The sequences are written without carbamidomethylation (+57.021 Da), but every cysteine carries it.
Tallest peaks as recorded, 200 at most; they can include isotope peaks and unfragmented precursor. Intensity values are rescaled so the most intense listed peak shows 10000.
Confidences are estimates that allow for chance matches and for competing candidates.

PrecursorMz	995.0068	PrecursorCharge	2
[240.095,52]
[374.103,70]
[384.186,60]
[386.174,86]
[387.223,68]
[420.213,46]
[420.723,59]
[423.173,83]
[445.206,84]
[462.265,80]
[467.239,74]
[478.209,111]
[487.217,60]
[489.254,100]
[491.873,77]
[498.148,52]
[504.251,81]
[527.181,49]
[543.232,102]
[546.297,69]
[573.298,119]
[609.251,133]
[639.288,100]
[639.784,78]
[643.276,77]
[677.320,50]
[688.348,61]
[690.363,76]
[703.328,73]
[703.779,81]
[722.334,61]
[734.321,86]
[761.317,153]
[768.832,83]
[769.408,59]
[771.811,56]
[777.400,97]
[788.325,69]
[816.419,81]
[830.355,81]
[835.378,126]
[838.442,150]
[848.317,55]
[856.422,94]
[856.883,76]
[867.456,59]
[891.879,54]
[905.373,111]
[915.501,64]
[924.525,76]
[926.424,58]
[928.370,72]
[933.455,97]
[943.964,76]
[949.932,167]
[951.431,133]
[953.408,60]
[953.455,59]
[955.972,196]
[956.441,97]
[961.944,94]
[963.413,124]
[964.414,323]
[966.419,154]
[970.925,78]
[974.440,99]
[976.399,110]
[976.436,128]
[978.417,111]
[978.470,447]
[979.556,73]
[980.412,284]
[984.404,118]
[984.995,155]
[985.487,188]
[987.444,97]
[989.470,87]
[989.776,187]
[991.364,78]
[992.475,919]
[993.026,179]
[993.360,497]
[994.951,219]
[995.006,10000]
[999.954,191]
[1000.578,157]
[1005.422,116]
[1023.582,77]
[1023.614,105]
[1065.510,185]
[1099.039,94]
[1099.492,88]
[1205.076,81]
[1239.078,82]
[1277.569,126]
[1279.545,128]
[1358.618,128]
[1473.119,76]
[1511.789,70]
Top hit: RIENANILVANTAMDTDK
Match probability: 60%
Next best: anything else (confidence 40%)
Assigned peaks:
- 478.21: y4
- 609.25: y5
- 924.53: b8
- 966.42: y9
- 995.01: parent^2
- 1023.58: b9
- 1511.79: b14

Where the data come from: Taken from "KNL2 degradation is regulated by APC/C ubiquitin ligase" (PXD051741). The sample material stems from Arabidopsis thaliana. Sample conditions: extract: IgG bead affinity purification, in-gel tryptic digest. The proteins were cleaved with trypsin. Instrument: maXis.